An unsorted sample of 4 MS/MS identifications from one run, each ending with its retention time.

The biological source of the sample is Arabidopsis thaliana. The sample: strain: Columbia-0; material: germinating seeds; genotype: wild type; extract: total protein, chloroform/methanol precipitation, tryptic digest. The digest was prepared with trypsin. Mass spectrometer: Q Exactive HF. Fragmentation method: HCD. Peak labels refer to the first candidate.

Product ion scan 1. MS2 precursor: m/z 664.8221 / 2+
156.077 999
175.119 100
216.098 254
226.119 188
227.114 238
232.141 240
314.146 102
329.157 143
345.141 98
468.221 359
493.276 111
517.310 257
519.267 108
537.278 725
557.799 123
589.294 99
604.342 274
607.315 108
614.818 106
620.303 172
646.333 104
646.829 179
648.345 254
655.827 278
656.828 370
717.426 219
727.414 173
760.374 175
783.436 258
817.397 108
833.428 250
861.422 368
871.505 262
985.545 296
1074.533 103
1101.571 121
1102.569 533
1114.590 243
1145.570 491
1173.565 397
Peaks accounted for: 156.077 y(1) +H; 227.114 y(2) +A; 314.146 y(3) +S; 468.221 y(5) +PG; 329.157 b(3) +RGD; 646.333 b(6) +VFA; 760.374 b(7) +N; 861.422 b(8) +T; 1173.565 b(12); 833.428 a(8); 1145.570 a(12); 216.098 int. GSA
Peptide candidates:
  RGDVFANTPGSAH 0.99
RT: 15.5 min

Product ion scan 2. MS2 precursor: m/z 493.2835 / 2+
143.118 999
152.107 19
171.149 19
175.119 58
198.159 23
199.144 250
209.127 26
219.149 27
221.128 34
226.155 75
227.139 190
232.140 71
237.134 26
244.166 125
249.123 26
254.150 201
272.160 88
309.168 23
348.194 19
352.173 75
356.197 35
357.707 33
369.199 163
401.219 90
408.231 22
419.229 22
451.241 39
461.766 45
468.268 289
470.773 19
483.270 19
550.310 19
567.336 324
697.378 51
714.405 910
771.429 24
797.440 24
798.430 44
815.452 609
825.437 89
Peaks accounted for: 175.119 y(1) +R; 232.140 y(2) +G; 369.199 y(3) +H; 468.268 y(4) +V; 567.336 y(5) +V; 714.405 y(6) +F; 357.707 y(6) 2+; 815.452 y(7) +T; 408.231 y(7) 2+; 272.160 b(2) +[Carbamidomethyl]-LT; 419.229 b(3) +F; 352.173 y(3)-NH3; 451.241 y(4)-NH3; 550.310 y(5)-NH3; 697.378 y(6)-NH3; 797.440 y(7)-H2O; 798.430 y(7)-NH3; 254.150 b(2)-H2O; 401.219 b(3)-H2O; 143.118 a(1); 244.166 a(2); 171.149 int. VV-CO; 199.144 int. VV; 221.128 int. TF-CO; 237.134 int. VH; 249.123 int. TF; 348.194 int. TFV; 483.270 int. FVVH
Peptide candidates:
  [Carbamidomethyl]-LTFVVHGR 0.85
  something else 0.15
RT: 18.5 min

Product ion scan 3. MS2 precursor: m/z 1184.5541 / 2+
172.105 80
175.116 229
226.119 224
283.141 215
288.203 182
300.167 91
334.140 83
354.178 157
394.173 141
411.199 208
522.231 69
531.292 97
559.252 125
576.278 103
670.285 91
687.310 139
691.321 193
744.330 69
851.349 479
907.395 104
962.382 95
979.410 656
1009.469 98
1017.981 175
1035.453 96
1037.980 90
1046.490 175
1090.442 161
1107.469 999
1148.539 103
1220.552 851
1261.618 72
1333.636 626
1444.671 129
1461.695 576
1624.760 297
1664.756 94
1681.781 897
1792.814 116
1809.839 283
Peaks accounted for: 288.203 y(2) +LR; 531.292 y(4) +NE; 691.321 y(5) +C[Carbamidomethyl]; 851.349 y(6) +C[Carbamidomethyl]; 979.410 y(7) +Q; 1107.469 y(8) +Q; 1220.552 y(9) +L; 1333.636 y(10) +L; 1461.695 y(11) +Q; 1624.760 y(12) +Y; 1681.781 y(13) +G; 1809.839 y(14) +Q; 1017.981 y(16) 2+ +PQ; 1046.490 y(17) 2+ +G; 334.140 b(3) +FEG; 559.252 b(5) +PQ; 687.310 b(6) +Q; 744.330 b(7) +G; 907.395 b(8) +Y; 1035.453 b(9) +Q; 1148.539 b(10) +L; 1261.618 b(11) +L; 962.382 y(7)-NH3; 1090.442 y(8)-NH3; 1444.671 y(11)-NH3; 1664.756 y(13)-NH3; 1792.814 y(14)-NH3; 1009.469 y(16)-NH3 2+; 1037.980 y(17)-NH3 2+; 670.285 b(6)-NH3; 226.119 int. PQ; 283.141 int. GPQ; 354.178 int. PQQ; 411.199 int. GPQQ
Peptide candidates:
  FEGPQQGYQLLQQC[Carbamidomethyl]C[Carbamidomethyl]NELR 0.99
RT: 39.7 min

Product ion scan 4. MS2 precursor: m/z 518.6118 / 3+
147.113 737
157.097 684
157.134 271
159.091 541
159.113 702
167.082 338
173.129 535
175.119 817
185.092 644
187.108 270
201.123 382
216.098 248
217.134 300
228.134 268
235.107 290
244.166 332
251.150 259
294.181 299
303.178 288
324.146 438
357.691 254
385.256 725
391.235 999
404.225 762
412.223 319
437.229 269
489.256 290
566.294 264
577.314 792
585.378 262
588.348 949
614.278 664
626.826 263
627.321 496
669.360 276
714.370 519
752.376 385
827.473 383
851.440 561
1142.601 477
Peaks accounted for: 147.113 y(1) +K; 294.181 y(2) +F; 391.235 y(3) +P; 577.314 y(4) +W; 714.370 y(5) +H; 357.691 y(5) 2+; 1142.601 y(9); 185.092 b(2) +PS; 412.223 b(4) +VQ; 614.278 b(6) +SD; 489.256 b(9) 2+ +ILH; 626.826 y(10)-H2O 2+; 627.321 y(10)-NH3 2+; 167.082 b(2)-H2O; 157.097 a(2); 159.113 int. SV-CO; 187.108 int. SV; 216.098 int. QS; 228.134 int. VQ; 251.150 int. LH; 324.146 int. HW; 437.229 int. LHW; 159.091 Imm-W
Peptide candidates:
  PSVQSDILHWPFK 0.99
RT: 42.6 min